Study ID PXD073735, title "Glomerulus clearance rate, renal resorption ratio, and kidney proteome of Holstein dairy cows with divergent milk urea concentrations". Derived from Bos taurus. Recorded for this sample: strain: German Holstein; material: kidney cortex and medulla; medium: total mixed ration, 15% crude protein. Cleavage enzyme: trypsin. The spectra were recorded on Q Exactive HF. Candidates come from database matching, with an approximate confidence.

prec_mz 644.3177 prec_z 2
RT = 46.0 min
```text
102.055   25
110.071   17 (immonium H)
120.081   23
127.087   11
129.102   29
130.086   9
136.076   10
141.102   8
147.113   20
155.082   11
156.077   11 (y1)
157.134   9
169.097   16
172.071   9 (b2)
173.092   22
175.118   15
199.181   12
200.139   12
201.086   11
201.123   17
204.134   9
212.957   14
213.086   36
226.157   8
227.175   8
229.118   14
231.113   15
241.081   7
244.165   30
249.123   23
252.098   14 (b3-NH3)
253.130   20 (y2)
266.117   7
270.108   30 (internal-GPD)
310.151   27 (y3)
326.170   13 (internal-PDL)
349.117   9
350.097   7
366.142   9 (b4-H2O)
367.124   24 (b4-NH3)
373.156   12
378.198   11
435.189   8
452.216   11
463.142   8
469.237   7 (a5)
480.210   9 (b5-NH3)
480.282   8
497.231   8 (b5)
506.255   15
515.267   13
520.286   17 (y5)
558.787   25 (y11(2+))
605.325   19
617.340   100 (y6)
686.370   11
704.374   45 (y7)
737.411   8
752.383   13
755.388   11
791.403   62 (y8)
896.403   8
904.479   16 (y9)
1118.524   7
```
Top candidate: NGPDLSSPPLGPH - high
Modifications: none | Formula: C56H86N16O19 | Theoretical neutral mass: 1286.6255 Da | Error: -3.6 ppm | Explained intensity: 43% | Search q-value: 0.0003 | Source protein: Cubilin (CUBN, F1MKV7) | Order not shown by the fragments: N1-G2, P3-D4, P9-L10